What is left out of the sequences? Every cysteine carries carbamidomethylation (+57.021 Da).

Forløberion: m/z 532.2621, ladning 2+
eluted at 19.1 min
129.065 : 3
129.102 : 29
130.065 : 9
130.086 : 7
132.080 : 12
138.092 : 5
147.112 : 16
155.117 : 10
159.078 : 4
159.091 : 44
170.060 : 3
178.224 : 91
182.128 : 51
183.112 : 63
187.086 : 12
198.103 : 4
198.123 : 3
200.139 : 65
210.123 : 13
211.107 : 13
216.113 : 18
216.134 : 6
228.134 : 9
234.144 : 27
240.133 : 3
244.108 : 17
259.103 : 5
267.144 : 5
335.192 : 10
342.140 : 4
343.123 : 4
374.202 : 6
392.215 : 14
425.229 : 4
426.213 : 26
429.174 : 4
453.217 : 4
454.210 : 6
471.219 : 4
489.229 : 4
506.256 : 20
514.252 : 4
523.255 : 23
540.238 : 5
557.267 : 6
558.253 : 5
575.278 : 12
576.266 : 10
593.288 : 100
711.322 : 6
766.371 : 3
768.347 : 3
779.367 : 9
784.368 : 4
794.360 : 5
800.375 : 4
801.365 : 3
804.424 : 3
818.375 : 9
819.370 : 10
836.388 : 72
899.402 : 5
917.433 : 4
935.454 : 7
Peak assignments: 147.112: y1, 234.144: y2, 335.192: y3, 392.215: y4, 506.256: y5, 593.288: y6, 779.367: y7, 836.388: y8, 935.454: y9, 228.134: b2, 129.102: y1-H2O, 130.086: y1-NH3, 216.134: y2-H2O, 374.202: y4-H2O, 489.229: y5-NH3, 575.278: y6-H2O, 576.266: y6-NH3, 818.375: y8-H2O, 210.123: b2-H2O, 211.107: b2-NH3, 267.144: b3-H2O, 454.210: b4-NH3, 711.322: b7-H2O, 899.402: b9-H2O, 200.139: a2, 523.255: parent-H2O^2, 159.078: internal-GT, 216.113: internal-GW-CO, 244.108: internal-GW, 259.103: internal-SNG, 159.091: imm. W
Best hit: QVGWSNGTSK - secure
Modifications: none | Explained intensity: 61% | Measured neutral mass: 1062.510 Da | Order not shown by the fragments: none

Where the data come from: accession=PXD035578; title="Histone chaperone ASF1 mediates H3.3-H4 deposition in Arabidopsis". Taxon: Arabidopsis thaliana. Sample conditions: strain: Col-0; method: IP-MS, 140 min gradient, Orbitrap. Proteins were subjected to digestion with trypsin. Fragmentation | HCD.